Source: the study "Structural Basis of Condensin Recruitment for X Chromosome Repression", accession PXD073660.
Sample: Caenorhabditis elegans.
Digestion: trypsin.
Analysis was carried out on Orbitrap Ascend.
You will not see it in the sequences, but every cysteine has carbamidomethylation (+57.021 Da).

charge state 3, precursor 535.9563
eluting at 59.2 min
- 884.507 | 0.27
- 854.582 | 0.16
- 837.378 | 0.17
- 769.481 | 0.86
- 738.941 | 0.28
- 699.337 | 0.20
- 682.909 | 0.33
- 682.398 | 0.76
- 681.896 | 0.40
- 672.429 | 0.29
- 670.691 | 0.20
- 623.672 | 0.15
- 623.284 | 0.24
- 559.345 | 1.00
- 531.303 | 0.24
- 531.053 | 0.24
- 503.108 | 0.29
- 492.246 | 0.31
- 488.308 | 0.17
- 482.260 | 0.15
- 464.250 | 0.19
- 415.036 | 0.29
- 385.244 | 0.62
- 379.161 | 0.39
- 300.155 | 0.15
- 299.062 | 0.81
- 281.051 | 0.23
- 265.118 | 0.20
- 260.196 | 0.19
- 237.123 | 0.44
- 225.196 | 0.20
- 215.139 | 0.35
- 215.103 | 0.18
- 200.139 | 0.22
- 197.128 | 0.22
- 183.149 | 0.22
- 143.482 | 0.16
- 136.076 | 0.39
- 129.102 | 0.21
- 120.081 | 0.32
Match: TYNIMVDPIAVEIK
Estimated probability: 99%
Elemental formula: C73H120N16O22S
Theoretical neutral mass: 1604.8484 Da
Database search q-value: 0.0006
Protein: Chromosome condensation protein dpy-27 (dpy-27, P48996)
Position in protein: 1328-1341
Taxon: Caenorhabditis elegans
Neutral mass: 1604.847 Da
Residues the ladder does not order: T1-Y2, V11-E12, I13-K14
Annotated peaks: 129.10 -> y1-H2O; 136.08 -> imm Y; 215.10 -> int(VD); 237.12 -> a2; 260.20 -> y2; 265.12 -> b2; 300.16 -> int(AVE); 379.16 -> b3; 385.24 -> y7(2+); 464.25 -> a4; 488.31 -> y4; 492.25 -> b4; 559.35 -> y5; 623.28 -> b5; 672.43 -> y6; 769.48 -> y7; 837.38 -> b7; 884.51 -> y8